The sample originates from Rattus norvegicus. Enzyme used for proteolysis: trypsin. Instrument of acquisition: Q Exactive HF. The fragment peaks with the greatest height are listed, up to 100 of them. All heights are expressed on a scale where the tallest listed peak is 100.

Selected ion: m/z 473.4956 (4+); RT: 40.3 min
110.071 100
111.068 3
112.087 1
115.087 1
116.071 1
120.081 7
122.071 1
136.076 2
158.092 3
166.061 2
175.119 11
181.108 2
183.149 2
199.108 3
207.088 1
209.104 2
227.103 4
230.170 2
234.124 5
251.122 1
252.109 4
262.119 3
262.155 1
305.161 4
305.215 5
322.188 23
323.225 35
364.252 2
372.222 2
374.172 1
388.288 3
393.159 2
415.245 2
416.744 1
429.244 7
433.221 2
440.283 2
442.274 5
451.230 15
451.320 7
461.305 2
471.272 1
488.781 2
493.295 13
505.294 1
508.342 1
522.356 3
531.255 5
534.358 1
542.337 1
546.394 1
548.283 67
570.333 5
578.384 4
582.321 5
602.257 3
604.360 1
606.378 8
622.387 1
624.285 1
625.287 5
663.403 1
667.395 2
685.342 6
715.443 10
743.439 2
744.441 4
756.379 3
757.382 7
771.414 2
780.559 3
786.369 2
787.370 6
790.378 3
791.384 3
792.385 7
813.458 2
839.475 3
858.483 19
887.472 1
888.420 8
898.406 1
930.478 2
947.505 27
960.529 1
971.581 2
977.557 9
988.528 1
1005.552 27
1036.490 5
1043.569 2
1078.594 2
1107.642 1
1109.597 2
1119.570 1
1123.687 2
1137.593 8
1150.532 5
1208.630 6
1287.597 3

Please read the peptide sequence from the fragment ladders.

Charge 4+ and m/z 473.4956 put the neutral mass of the precursor at 1889.953 Da.

y series read C-terminus first; origin at water plus a proton (19.018):
y1 175.119: +156.101 = R
y2 322.188: +147.069 = F
y3 451.230: +129.042 = E
y4 548.283: +97.053 = P
y5 685.342: +137.059 = H
y6 756.379: +71.037 = A
Beyond the last y ion, up to the whole peptide (MH+): 1134.58 = a gap (residues unknown)

b series read N-terminus first; origin at a proton (1.007):
b2 493.295: +492.288 = a gap, perhaps G + M, or S + T, after taking off the terminal +304.21
b3 606.378: +113.083 = L/I
b4 743.439: +137.061 = H

b 743.439 plus y 756.379 differs from the neutral mass plus two protons by 392.15 = a gap (residues unknown)

Combined: [gap 492.288]LH[gap 392.15]AHPEFR. These steps give only the mass of each gap. L = Leu or Ile.

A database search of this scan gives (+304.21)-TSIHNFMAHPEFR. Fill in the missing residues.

- (+304.21)-TS: calculated 492.287, observed 492.288
- NFM: calculated 392.152, observed 392.15
The whole peptide comes to 1889.953 Da, against 1889.953 measured.

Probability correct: 0.99
Peak assignments:
110.071: imm(H)
548.283: y4
322.188: y2
451.230: y3
493.295: b2
175.119: y1
715.443: a4
606.378: b3
120.081: imm(F)
429.244: b5^2
685.342: y5
234.124: internal NF-CO
305.215: cleaved tag
531.255: y4-NH3
252.109: internal HN
578.384: a3
305.161: y2-NH3
227.103: internal PE
262.119: internal NF
839.475: b5-H2O
199.108: internal PE-CO
158.092: y1-NH3
756.379: y6
743.439: b4
372.222: b4^2
433.221: y3-H2O
393.159: internal NFM
181.108: internal AH-CO
209.104: internal AH
374.172: internal PEF
112.087: imm(R-NH3)